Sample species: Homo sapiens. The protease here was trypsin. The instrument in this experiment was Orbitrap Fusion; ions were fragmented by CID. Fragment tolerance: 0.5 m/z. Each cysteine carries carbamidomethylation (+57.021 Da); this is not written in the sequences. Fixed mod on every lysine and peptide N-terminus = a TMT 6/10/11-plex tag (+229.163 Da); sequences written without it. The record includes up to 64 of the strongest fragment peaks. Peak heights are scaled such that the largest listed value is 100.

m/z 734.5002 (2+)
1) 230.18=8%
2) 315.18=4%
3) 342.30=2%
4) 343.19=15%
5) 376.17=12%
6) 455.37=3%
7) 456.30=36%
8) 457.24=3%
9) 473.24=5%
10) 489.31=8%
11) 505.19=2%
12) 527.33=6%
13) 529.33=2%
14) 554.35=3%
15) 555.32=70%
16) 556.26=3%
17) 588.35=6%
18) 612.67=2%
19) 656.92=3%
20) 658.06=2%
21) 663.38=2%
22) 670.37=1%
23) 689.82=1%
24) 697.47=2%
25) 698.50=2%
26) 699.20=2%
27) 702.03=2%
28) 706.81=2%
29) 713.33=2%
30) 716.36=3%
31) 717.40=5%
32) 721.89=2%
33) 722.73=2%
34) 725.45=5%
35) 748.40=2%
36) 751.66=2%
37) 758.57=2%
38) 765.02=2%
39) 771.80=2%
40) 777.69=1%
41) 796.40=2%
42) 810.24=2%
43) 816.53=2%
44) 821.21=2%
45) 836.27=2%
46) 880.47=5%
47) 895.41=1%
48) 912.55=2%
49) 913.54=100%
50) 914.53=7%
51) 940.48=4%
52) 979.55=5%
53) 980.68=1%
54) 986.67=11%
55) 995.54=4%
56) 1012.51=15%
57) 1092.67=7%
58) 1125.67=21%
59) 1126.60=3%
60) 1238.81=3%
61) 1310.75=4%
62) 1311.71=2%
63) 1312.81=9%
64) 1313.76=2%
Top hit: ILVPVEVIK, probability 0.99
Molecular formula: C65[13C]8H128N12[15N]2O16 | Theoretical neutral mass: 1466.9842 Da | Error: +1.1 ppm | Matched intensity: 75% | Bond coverage: 8 of 8 | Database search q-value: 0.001 | Species: Homo sapiens | Measured neutral mass: 1466.986 Da | Residues the ladder does not order: none
Fragment matches: 315.18 is a(1), 343.19 is b(1), 376.17 is y(1), 456.30 is b(2), 489.31 is y(2), 527.33 is a(3), 554.35 is y(8)-H2O 2+, 555.32 is b(3), 556.26 is b(3) M+1, 588.35 is y(3), 717.40 is y(4), 725.45 is prec-H2O 2+, 816.53 is y(5), 880.47 is b(6), 913.54 is y(6), 914.53 is y(6) M+1, 979.55 is b(7), 980.68 is b(7) M+1, 995.54 is y(7)-NH3, 1012.51 is y(7), 1092.67 is b(8), 1125.67 is y(8), 1126.60 is y(8) M+1